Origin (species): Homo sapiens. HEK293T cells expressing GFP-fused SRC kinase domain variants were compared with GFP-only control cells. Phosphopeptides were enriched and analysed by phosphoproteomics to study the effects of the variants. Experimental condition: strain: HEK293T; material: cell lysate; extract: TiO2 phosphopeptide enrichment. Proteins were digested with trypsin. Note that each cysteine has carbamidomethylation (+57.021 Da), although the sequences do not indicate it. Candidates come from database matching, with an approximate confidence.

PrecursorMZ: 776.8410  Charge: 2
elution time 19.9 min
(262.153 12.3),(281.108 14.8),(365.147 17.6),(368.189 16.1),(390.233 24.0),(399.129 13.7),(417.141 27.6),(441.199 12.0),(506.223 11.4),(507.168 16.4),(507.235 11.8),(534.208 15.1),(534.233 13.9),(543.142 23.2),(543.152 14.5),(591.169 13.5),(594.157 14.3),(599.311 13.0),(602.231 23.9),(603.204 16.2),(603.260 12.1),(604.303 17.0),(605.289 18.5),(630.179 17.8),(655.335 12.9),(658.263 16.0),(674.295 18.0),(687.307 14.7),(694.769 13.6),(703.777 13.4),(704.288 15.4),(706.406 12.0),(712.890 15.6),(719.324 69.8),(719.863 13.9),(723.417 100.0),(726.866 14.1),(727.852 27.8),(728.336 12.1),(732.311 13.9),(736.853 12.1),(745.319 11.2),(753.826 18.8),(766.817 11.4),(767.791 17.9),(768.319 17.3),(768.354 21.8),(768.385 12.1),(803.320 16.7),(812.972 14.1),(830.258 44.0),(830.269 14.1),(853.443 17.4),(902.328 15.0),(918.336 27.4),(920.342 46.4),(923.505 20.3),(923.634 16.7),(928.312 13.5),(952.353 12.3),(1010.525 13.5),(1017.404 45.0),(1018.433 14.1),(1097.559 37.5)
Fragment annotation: 390.23 y4 | 543.15 b4 | 630.18 b5 | 694.77 b13-H2O(2+) | 703.78 b13(2+) | 719.32 y13(2+) | 723.42 y7 | 727.85 precursor-H3PO4(2+) | 768.32 precursor-NH3(2+) | 830.26 b7 | 923.51 y9 | 1010.53 y10 | 1097.56 y11
Likeliest peptide: DPY[Phospho]SSAEPHVSGVK
Assignment confidence: 0.99
Formula: C64H98N17O26P
Bonds covered: 7 of 13
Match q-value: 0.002
From protein: Transcription intermediary factor 1-beta (TRIM28, Q13263)
Measured neutral mass: 1551.667 Da